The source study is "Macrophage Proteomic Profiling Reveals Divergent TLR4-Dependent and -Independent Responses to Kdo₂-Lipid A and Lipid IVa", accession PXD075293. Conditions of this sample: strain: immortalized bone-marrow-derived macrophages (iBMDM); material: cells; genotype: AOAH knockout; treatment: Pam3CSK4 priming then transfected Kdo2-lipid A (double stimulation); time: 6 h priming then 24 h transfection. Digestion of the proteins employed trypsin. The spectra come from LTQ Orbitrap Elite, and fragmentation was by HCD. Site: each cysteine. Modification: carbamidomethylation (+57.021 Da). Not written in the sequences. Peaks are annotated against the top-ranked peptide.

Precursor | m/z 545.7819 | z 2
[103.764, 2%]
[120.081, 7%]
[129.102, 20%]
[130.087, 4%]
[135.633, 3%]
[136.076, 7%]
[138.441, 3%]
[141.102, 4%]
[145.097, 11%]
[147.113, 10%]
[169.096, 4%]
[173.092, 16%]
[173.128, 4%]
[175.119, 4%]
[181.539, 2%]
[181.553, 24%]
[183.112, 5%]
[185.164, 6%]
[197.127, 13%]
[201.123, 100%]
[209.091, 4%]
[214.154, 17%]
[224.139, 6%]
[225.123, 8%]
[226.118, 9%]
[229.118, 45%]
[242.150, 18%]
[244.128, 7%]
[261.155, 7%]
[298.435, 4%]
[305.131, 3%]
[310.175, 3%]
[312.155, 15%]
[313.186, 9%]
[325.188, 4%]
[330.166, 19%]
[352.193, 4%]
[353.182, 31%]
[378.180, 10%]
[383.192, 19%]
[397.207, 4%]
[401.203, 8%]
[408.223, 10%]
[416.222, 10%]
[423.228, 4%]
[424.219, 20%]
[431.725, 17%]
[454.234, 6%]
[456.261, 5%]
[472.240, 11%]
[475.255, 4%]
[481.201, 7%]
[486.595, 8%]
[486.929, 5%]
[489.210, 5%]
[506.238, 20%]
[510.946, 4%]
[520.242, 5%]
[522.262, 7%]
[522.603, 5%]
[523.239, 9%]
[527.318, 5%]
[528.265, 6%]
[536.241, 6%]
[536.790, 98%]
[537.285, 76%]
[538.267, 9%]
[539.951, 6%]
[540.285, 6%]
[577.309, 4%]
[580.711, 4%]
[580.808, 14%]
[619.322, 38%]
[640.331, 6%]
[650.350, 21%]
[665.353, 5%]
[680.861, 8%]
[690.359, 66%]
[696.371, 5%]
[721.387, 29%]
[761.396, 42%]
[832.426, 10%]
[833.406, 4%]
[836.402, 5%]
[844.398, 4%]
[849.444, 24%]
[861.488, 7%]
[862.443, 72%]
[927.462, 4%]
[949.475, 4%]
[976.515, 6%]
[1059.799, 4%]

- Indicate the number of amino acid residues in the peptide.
  The peptide has 10 residues.

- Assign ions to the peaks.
  y1+ +K (147.113); y3+ +CA (378.180); y4+ +Q (506.238); y5+ +I (619.322); y6+ +A (690.359); y7+ +A (761.396); y8+ +T (862.443); y8++ (431.725); b2+ +DI (229.118); b3+ +T (330.166); b4+ +A (401.203); b5+ +A (472.240); y1-H2O+ (129.102); y1-NH3+ (130.087); y4-NH3+ (489.210); b3-H2O+ (312.155); b4-H2O+ (383.192); a2+ (201.123); int. TA-CO (145.097); int. TA (173.092); int. IQ-CO (214.154); int. TAA-H2O (226.118); int. IQ (242.150); int. TAA (244.128); int. AIQ (313.186)

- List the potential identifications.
  DITAAIQCAK
Est. probability: 99%
Runners-up: none

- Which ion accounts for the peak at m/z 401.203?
  For m/z 401.203, the assignment is b4+: the first 4 residues (DITA), charge 1+.

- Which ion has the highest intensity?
  That's a2+ at m/z 201.123, in other words the first 2 residues (DI), charge 1+, minus CO.